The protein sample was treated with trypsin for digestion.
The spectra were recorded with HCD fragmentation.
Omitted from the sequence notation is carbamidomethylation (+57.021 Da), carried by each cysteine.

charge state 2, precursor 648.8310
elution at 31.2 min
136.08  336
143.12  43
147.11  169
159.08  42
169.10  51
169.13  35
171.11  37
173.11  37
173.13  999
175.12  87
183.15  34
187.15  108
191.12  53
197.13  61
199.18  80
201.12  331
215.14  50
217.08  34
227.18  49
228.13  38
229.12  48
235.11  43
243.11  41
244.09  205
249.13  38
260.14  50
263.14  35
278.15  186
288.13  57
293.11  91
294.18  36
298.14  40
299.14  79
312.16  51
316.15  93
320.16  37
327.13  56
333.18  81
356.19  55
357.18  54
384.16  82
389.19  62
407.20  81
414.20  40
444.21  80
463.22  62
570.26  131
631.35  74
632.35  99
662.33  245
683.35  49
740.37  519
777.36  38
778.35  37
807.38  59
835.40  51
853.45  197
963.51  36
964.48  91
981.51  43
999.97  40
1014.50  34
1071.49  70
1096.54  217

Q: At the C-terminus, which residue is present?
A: K = lysine.

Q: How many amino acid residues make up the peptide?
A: 11 residues in total.

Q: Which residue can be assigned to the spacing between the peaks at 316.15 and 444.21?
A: It works out to 128.06, which fits glutamine (Q) (residue mass 128.06).

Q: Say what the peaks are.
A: 147.11 (y1 +K); 278.15 (y2 +M); 407.20 (y3 +E); 570.26 (y4 +Y); 683.35 (y5 +L); 740.37 (y6 +G); 853.45 (y7 +I); 981.51 (y8 +Q); 1096.54 (y9 +D); 201.12 (b2 +SL); 316.15 (b3 +D); 444.21 (b4 +Q); 260.14 (y2-18); 389.19 (y3-18); 963.51 (y8-18); 964.48 (y8-17); 298.14 (b3-18); 173.13 (a2); 143.12 (IG-28 internal); 171.11 (IG internal); 229.12 (LD internal); 244.09 (DQ internal); 293.11 (YE internal); 357.18 (LDQ internal); 414.20 (DQIG internal); 463.22 (GLYE internal); 136.08 (Y immonium)

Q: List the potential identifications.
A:
  SLDQIGLYEMK - almost certain

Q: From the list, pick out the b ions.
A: b2, b3 and b4.